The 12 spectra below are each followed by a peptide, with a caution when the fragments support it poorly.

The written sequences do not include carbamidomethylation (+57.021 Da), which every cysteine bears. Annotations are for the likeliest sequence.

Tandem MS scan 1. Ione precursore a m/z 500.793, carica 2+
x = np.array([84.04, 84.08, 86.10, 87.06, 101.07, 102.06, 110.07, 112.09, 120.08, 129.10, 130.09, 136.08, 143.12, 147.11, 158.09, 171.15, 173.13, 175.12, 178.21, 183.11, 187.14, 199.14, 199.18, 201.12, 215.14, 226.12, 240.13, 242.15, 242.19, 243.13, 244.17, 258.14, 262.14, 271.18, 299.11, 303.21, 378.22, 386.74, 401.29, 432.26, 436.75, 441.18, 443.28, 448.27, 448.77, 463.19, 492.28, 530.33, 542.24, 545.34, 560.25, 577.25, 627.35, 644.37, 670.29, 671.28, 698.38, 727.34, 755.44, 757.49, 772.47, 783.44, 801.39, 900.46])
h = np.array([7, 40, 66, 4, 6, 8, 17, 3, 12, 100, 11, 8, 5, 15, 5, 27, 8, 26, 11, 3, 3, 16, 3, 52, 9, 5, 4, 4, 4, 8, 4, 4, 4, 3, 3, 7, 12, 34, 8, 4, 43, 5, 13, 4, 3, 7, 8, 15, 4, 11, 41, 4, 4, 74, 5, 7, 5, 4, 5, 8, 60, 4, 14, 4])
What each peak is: 175.12 (y1) | 401.29 (y3) | 530.33 (y4) | 644.37 (y5) | 772.47 (y6) | 386.74 (y6++) | 158.09 (y1-NH3) | 271.18 (y2-NH3) | 627.35 (y5-NH3) | 755.44 (y6-NH3) | 378.22 (y6-NH3++) | 201.12 (a2) | 492.28 (prec-NH3++) | 215.14 (int(EI-CO)) | 243.13 (int(EI)) | 84.04 (immonium E-H2O) | 84.08 (immonium K-NH3) | 86.10 (immonium L/I) | 87.06 (immonium N) | 102.06 (immonium E) | 112.09 (immonium R-NH3)
Candidates, best first:
1) LN[Deamidated]KNEIIR (99%)
Modified residues: deamidation on N2 | Explained intensity: 49% | Stretches of unproven order: L1-N2

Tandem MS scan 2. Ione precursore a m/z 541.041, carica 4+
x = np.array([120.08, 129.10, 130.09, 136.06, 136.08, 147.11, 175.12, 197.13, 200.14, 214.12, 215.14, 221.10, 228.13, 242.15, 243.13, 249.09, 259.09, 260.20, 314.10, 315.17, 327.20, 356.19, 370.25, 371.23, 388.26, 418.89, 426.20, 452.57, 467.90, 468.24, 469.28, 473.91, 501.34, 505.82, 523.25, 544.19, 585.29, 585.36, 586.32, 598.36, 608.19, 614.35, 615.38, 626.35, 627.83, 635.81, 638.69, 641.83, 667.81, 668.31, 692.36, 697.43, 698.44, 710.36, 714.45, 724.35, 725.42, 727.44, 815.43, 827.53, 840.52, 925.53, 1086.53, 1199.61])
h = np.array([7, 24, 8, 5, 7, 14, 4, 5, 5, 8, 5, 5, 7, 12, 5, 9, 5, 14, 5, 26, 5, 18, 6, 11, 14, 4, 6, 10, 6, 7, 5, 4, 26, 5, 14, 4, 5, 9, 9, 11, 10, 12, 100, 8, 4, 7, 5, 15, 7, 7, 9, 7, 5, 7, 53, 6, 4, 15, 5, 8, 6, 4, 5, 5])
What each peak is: 147.11 (y1) | 260.20 (y2) | 388.26 (y3) | 501.34 (y4) | 615.38 (y5) | 714.45 (y6) | 827.53 (y7) | 249.09 (b2) | 608.19 (b5) | 667.81 (b11++) | 724.35 (b12++) | 129.10 (y1-H2O) | 130.09 (y1-NH3) | 370.25 (y3-H2O) | 371.23 (y3-NH3) | 598.36 (y5-NH3) | 697.43 (y6-NH3) | 544.19 (b5-CH4SO) | 221.10 (a2) | 200.14 (int(NL-CO)) | 214.12 (int(VN)) | 215.14 (int(EI-CO)) | 228.13 (int(NL)) | 242.15 (int(LQ)) | 243.13 (int(EI)) | 259.09 (int(EE)) | 327.20 (int(IVN)) | 356.19 (int(NLQ)) | 469.28 (int(NLQI)) | 668.31 (b11++ 13C) | 698.44 (y6-NH3 13C)
Candidates, best first:
1) M[Oxidation]TDDEIKKVEEIVNLQIK (99%)
Modified residues: oxidation on M1 | Explained intensity: 62% | Stretches of unproven order: M1-T2, D3-E5, I6-E11

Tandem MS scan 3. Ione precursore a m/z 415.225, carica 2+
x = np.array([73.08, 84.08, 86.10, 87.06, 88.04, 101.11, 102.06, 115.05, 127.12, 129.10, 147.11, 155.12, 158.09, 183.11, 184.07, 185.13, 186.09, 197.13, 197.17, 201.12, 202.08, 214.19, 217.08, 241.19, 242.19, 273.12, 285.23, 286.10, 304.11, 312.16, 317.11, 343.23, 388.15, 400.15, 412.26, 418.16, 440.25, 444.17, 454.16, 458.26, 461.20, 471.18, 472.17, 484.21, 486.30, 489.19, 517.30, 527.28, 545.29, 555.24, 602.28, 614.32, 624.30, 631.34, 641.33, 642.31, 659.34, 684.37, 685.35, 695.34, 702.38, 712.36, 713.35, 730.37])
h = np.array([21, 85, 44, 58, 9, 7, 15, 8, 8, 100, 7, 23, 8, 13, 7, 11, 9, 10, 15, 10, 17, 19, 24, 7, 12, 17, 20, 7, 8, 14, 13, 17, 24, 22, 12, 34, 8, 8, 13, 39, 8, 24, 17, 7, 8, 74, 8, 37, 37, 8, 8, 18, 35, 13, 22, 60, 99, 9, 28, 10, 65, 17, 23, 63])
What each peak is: 545.29 (y5) | 659.34 (y6) | 527.28 (b4) | 712.36 (b6) | 641.33 (y6-H2O) | 642.31 (y6-NH3) | 695.34 (b6-NH3) | 684.37 (a6) | 84.08 (immonium K-NH3) | 86.10 (immonium L/I) | 87.06 (immonium N) | 101.11 (immonium K) | 102.06 (immonium E)
Candidates, best first:
1) [Acetyl]-KNELANV (98%)
Modified residues: acetylation on the N-terminus | Explained intensity: 33% | Stretches of unproven order: E3-L4, A5-N6

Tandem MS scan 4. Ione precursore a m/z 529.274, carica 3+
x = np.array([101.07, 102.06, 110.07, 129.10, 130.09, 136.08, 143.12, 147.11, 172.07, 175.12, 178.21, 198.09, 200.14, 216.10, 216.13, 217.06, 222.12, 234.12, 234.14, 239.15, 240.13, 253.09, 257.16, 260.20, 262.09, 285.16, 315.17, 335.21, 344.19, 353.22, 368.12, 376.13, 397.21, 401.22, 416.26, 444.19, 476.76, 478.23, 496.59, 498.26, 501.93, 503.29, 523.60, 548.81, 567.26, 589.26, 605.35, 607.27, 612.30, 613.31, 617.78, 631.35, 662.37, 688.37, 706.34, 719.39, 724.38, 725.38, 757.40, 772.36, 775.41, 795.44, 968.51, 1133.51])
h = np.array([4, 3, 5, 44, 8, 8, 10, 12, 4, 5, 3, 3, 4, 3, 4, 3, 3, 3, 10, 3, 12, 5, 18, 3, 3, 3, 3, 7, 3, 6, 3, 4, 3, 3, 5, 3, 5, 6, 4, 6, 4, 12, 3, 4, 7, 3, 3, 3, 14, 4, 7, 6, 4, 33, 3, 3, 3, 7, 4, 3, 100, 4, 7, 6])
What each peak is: 147.11 (y1) | 234.14 (y2) | 397.21 (y3) | 498.26 (y4) | 612.30 (y5) | 725.38 (y6) | 968.51 (y8) | 548.81 (y9++) | 605.35 (y10++) | 662.37 (y11++) | 719.39 (y12++) | 262.09 (b2) | 376.13 (b3) | 129.10 (y1-H2O) | 130.09 (y1-NH3) | 216.13 (y2-H2O) | 198.09 (b2-CH4SO) | 136.08 (immonium Y) | 613.31 (y5 13C)
Candidates, best first:
1) M[Oxidation]NNLKDKINTYSK as its M+1 isotope (99%)
Modified residues: oxidation on M1 | Explained intensity: 31% | Stretches of unproven order: D6-K7

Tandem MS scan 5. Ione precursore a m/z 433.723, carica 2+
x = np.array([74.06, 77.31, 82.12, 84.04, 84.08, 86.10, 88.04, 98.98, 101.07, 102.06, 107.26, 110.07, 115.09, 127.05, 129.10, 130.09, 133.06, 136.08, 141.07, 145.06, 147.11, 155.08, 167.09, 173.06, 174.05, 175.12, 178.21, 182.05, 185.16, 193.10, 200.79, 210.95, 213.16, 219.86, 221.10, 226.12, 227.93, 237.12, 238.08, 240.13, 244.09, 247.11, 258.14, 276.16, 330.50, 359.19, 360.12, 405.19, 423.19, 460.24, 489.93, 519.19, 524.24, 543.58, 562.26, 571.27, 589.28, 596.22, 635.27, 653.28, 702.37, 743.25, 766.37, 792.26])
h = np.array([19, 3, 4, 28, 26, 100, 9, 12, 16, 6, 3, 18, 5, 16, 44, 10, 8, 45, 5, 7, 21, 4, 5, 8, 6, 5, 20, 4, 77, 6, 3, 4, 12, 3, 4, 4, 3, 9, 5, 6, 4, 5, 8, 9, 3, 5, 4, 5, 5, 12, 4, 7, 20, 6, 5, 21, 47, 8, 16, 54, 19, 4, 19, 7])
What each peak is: 147.11 (y1) | 276.16 (y2) | 423.19 (y3) | 524.24 (y4) | 653.28 (y5) | 766.37 (y6) | 213.16 (b2) | 129.10 (y1-H2O) | 130.09 (y1-NH3) | 258.14 (y2-H2O) | 359.19 (y3-CH4SO) | 460.24 (y4-CH4SO) | 589.28 (y5-CH4SO) | 635.27 (y5-H2O) | 702.37 (y6-CH4SO) | 185.16 (a2) | 74.06 (immonium T) | 84.04 (immonium E-H2O) | 84.08 (immonium K-NH3) | 86.10 (immonium L/I) | 102.06 (immonium E)
Candidates, best first:
1) VIETM[Oxidation]EK as its M+1 isotope (99%)
Modified residues: oxidation on M5 | Explained intensity: 63% | Stretches of unproven order: none

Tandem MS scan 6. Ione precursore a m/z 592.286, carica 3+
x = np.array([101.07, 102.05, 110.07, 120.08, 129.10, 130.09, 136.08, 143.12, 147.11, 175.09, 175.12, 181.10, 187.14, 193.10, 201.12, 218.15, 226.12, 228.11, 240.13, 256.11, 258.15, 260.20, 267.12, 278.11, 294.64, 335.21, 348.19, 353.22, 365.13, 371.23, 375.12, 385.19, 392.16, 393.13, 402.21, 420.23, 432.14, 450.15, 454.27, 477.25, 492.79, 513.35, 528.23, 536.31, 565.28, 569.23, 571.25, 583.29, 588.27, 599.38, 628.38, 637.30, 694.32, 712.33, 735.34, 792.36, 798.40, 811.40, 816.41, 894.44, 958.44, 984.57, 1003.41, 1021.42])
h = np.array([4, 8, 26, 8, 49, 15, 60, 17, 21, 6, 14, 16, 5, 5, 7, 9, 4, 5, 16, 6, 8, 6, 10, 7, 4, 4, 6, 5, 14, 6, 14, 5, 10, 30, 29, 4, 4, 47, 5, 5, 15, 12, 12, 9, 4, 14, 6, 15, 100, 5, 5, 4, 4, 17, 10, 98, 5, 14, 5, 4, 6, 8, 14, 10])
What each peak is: 147.11 (y1) | 218.15 (y2) | 420.23 (y3) | 583.29 (y4) | 712.33 (y5) | 811.40 (y6) | 958.44 (y7) | 258.15 (b2) | 371.23 (b3) | 816.41 (b7) | 129.10 (y1-H2O) | 130.09 (y1-NH3) | 201.12 (y2-NH3) | 402.21 (y3-H2O) | 565.28 (y4-H2O) | 694.32 (y5-H2O) | 894.44 (y7-CH4SO) | 240.13 (b2-H2O) | 353.22 (b3-H2O) | 454.27 (b4-H2O) | 798.40 (b7-H2O) | 102.05 (a1) | 101.07 (immonium Q) | 136.08 (immonium Y)
Candidates, best first:
1) EKLTSEQM[Oxidation]VEYW[Oxidation]AK as its M+1 isotope (99%)
Modified residues: oxidation on M8 and oxidation on W12 | Explained intensity: 35% | Stretches of unproven order: E1-K2, T4-Q7

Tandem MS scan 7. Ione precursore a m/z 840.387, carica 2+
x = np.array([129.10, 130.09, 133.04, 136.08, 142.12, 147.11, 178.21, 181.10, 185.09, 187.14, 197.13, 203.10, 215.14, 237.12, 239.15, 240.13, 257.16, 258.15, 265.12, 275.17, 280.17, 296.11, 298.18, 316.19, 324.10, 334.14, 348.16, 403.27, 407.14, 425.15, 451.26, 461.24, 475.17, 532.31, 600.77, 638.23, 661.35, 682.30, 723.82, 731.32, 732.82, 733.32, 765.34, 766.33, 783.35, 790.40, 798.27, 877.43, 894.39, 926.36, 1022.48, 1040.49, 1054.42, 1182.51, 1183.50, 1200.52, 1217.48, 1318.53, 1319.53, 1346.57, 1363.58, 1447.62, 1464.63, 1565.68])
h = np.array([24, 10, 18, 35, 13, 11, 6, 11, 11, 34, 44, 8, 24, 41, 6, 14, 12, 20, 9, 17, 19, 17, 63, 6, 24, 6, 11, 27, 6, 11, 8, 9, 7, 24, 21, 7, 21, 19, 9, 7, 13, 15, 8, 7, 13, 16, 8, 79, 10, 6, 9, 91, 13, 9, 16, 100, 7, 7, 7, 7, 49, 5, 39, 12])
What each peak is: 147.11 (y1) | 275.17 (y2) | 403.27 (y3) | 532.31 (y4) | 661.35 (y5) | 790.40 (y6) | 877.43 (y7) | 1040.49 (y8) | 1200.52 (y9) | 600.77 (y9++) | 1363.58 (y10) | 682.30 (y10++) | 1464.63 (y11) | 732.82 (y11++) | 1565.68 (y12) | 783.35 (y12++) | 215.14 (b2) | 316.19 (b3) | 129.10 (y1-H2O) | 130.09 (y1-NH3) | 257.16 (y2-H2O) | 258.15 (y2-NH3) | 1022.48 (y8-H2O) | 1182.51 (y9-H2O) | 1183.50 (y9-NH3) | 1346.57 (y10-NH3) | 1447.62 (y11-NH3) | 723.82 (y11-H2O++) | 197.13 (b2-H2O) | 298.18 (b3-H2O) | 461.24 (b4-H2O) | 187.14 (a2) | 185.09 (int(TT-H2O)) | 203.10 (int(TT)) | 237.12 (int(TY-CO)) | 265.12 (int(TY)) | 296.11 (int(YC-CO)) | 324.10 (int(YC)) | 407.14 (int(TYC-H2O)) | 425.15 (int(TYC)) | 475.17 (int(SEEE)) | 133.04 (immonium C(cam)) | 136.08 (immonium Y) | 733.32 (y11++ 13C)
Candidates, best first:
1) ITTYCYSEEEKQK as its M+1 isotope (99%)
Modified residues: only the fixed ones | Explained intensity: 86% | Stretches of unproven order: none

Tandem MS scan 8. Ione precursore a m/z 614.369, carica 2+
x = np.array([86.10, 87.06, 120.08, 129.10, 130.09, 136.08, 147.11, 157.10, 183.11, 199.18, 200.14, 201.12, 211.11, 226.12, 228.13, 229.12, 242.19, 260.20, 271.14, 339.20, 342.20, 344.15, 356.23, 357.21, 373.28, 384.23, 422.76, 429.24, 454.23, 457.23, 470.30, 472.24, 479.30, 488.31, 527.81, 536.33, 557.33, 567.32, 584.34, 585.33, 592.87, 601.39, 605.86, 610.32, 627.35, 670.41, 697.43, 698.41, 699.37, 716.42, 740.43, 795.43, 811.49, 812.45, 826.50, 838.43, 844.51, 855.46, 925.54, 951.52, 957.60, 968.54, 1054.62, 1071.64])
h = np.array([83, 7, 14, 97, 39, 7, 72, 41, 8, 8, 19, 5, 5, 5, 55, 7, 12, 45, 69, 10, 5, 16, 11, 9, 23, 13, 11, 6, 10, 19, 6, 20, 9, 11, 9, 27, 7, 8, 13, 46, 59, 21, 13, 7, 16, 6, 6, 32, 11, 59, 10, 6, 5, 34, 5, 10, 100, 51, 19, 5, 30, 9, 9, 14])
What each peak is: 147.11 (y1) | 260.20 (y2) | 373.28 (y3) | 488.31 (y4) | 601.39 (y5) | 716.42 (y6) | 844.51 (y7) | 422.76 (y7++) | 957.60 (y8) | 479.30 (y8++) | 129.10 (y1-H2O) | 130.09 (y1-NH3) | 242.19 (y2-H2O) | 470.30 (y4-H2O) | 698.41 (y6-H2O) | 826.50 (y7-H2O) | 1054.62 (y9-H2O) | 527.81 (y9-H2O++) | 605.86 (prec-NH3++) | 201.12 (int(N[Deamidated]I-CO)) | 229.12 (int(N[Deamidated]I)) | 342.20 (int(IDI)) | 344.15 (int(DID)) | 357.21 (int(N[Deamidated]IK)) | 457.23 (int(DIDI)) | 472.24 (int(N[Deamidated]IKD)) | 86.10 (immonium L/I)
Candidates, best first:
1) [Acetyl]-LN[Deamidated]IKDIDILK (90%)
Modified residues: acetylation on the N-terminus and deamidation on N2 | Explained intensity: 54% | Stretches of unproven order: L1-N2

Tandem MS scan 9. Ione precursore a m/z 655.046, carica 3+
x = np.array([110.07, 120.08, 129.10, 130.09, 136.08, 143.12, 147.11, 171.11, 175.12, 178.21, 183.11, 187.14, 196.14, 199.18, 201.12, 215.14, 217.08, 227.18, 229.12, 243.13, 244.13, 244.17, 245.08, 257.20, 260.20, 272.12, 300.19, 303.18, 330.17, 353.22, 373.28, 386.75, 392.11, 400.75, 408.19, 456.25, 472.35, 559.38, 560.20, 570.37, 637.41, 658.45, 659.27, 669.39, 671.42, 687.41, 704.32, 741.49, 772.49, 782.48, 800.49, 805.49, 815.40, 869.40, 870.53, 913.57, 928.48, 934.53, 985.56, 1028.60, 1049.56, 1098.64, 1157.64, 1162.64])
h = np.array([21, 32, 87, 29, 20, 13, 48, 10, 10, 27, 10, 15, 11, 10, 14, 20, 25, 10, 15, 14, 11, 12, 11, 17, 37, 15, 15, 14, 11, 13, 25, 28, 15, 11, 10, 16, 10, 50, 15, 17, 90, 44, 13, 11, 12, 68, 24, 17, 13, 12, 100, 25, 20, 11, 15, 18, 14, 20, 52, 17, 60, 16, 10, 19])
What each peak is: 147.11 (y1) | 260.20 (y2) | 373.28 (y3) | 187.14 (y3++) | 472.35 (y4) | 559.38 (y5) | 658.45 (y6) | 805.49 (y7) | 934.53 (y8) | 1049.56 (y9) | 1162.64 (y10) | 257.20 (b2) | 129.10 (b2++) | 687.41 (b6) | 800.49 (b7) | 400.75 (b7++) | 913.57 (b8) | 1028.60 (b9) | 1157.64 (b10) | 130.09 (y1-NH3) | 741.49 (y7-CH4SO) | 870.53 (y8-CH4SO) | 985.56 (y9-CH4SO) | 1098.64 (y10-CH4SO) | 171.11 (b3-NH3++) | 669.39 (b6-H2O) | 782.48 (b7-H2O) | 772.49 (a7) | 183.11 (int(LS-H2O)) | 199.18 (int(II-CO)) | 201.12 (int(LS)) | 215.14 (int(TL)) | 217.08 (int(SE)) | 227.18 (int(II)) | 229.12 (int(ID)) | 243.13 (int(EI)) | 245.08 (int(DE)) | 300.19 (int(SVI)) | 330.17 (int(LSE)) | 392.11 (int(DEM[Oxidation]))
Candidates, best first:
1) KKTLSEIIDEM[Oxidation]VSVILK as its M+1 isotope (99%)
Modified residues: oxidation on M11 | Explained intensity: 69% | Stretches of unproven order: T3-E6

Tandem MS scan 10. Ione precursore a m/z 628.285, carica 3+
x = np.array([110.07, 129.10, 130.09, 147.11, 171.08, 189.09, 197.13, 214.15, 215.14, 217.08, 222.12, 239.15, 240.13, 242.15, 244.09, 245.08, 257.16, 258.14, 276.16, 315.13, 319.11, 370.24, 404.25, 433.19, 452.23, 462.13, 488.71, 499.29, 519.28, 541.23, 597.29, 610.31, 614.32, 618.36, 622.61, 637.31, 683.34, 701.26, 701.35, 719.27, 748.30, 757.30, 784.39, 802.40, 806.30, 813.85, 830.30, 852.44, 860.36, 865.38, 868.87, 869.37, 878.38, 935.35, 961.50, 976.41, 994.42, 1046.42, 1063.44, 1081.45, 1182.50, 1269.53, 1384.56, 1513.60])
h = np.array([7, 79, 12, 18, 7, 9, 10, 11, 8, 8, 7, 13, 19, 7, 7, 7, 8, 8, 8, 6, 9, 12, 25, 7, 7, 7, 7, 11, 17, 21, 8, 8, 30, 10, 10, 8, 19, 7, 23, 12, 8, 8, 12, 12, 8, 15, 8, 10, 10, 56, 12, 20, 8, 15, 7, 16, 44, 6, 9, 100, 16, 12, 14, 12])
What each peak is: no assignments
Candidates, best first: not identified

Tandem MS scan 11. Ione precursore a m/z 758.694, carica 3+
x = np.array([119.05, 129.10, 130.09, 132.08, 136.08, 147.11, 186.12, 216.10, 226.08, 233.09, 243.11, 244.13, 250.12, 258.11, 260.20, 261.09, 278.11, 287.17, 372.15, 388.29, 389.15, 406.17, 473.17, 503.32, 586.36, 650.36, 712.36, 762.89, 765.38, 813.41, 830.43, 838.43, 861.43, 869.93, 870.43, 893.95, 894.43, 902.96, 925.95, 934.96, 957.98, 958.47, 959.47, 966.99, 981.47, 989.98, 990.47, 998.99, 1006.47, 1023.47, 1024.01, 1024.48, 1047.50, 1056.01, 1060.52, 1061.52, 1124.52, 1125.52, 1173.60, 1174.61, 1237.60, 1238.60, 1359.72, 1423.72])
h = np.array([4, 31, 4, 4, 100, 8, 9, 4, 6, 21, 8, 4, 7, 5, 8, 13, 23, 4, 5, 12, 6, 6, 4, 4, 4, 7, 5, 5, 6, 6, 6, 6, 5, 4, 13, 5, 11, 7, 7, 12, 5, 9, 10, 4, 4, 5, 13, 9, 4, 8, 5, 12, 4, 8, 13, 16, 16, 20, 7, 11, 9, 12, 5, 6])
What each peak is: 147.11 (y1) | 260.20 (y2) | 388.29 (y3) | 503.32 (y4) | 650.36 (y5) | 765.38 (y6) | 894.43 (y7) | 1023.47 (y8) | 1124.52 (y9) | 1237.60 (y10) | 869.93 (y15++) | 278.11 (b2) | 406.17 (b3) | 129.10 (y1-H2O) | 130.09 (y1-NH3) | 586.36 (y5-CH4SO) | 830.43 (y7-CH4SO) | 959.47 (y8-CH4SO) | 1060.52 (y9-CH4SO) | 1173.60 (y10-CH4SO) | 861.43 (y15-NH3++) | 925.95 (y16-NH3++) | 989.98 (y17-NH3++) | 261.09 (b2-NH3) | 389.15 (b3-NH3) | 250.12 (a2) | 186.12 (int(GK)) | 216.10 (int(NT)) | 243.11 (int(NQ)) | 244.13 (int(DK)) | 258.11 (int(QE)) | 287.17 (int(TGK)) | 372.15 (int(NQE)) | 136.08 (immonium Y) | 870.43 (y15++ 13C) | 990.47 (y17-NH3++ 13C) | 1024.48 (y8 13C) | 1061.52 (y9-CH4SO 13C) | 1125.52 (y9 13C) | 1174.61 (y10-CH4SO 13C) | 1238.60 (y10 13C)
Candidates, best first:
1) YNQENTTGKLTEEDM[Oxidation]DKLK as its M+1 isotope (65%)
2) YNQEN[Deamidated]TTGKLTEEDM[Oxidation]DKLK (25%)
Deamidation and a 13C precursor both add about 1 Da.

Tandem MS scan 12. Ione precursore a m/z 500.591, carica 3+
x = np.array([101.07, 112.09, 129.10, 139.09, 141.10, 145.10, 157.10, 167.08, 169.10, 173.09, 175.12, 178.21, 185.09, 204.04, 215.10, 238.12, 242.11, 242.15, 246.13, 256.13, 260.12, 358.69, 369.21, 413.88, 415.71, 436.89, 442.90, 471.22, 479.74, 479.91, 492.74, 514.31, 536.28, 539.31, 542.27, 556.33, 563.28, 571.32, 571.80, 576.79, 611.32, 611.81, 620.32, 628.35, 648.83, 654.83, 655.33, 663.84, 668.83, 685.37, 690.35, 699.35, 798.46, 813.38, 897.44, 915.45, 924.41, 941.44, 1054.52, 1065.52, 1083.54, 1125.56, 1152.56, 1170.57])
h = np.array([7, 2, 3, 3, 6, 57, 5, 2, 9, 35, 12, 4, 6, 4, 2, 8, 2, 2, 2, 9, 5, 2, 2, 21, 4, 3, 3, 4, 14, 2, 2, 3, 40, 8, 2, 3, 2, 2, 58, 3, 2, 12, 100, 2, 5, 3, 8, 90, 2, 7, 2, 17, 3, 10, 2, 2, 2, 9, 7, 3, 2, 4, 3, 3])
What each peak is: 175.12 (y1) | 556.33 (y4) | 358.69 (y5++) | 415.71 (y6++) | 479.74 (y7++) | 536.28 (y8++) | 571.80 (y9++) | 620.32 (y10++) | 413.88 (y10+++) | 663.84 (y11++) | 442.90 (y11+++) | 699.35 (y12++) | 173.09 (b2) | 260.12 (b3) | 539.31 (y4-NH3) | 813.38 (y6-NH3) | 941.44 (y7-NH3) | 471.22 (y7-NH3++) | 1054.52 (y8-NH3) | 1125.56 (y9-NH3) | 563.28 (y9-NH3++) | 611.81 (y10-NH3++) | 654.83 (y11-H2O++) | 655.33 (y11-NH3++) | 690.35 (y12-H2O++) | 242.11 (b3-H2O) | 145.10 (a2) | 141.10 (int(PA-CO)) | 157.10 (int(SP-CO)) | 167.08 (int(SP-H2O)) | 169.10 (int(PA)) | 185.09 (int(SP)) | 238.12 (int(ASP-H2O)) | 242.15 (int(LQ)) | 256.13 (int(ASP)) | 369.21 (int(SPAL)) | 101.07 (immonium Q) | 112.09 (immonium R-NH3)
Candidates, best first:
1) TASPALQNCPQRR as its M+1 isotope (99%)
Modified residues: only the fixed ones | Explained intensity: 89% | Stretches of unproven order: P10-R12

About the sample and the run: Sample: Borreliella burgdorferi. Proteome resource for common Borrelia burgdorferi isolates, built from total proteome, secretome and membrane proteome datasets of laboratory and infective isolates grown under different conditions. These runs cover B31 in stationary phase, surface-biotinylated membrane proteome of B31-5A4, and a high pH fractionated total proteome of B31-5A4.